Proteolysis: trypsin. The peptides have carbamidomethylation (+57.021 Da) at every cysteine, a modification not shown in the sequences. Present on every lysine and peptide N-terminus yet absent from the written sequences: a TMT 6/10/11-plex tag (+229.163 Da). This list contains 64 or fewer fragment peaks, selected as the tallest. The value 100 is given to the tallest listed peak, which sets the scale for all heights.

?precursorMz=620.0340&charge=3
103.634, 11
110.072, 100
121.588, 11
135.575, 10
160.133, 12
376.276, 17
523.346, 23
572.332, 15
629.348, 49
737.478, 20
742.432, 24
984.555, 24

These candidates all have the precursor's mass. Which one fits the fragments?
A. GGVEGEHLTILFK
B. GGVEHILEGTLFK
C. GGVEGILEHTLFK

C; GGVEGILEHTLFK. Matched b and y fragment ions: 4 for A, 4 for B and 7 for C.

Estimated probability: 99%
Identified fragments: {"110.072": "imm(H)", "629.348": "b5+", "742.432": "b6+", "984.555": "b8+", "523.346": "y2+", "737.478": "y4+", "376.276": "y1+", "572.332": "b4+"}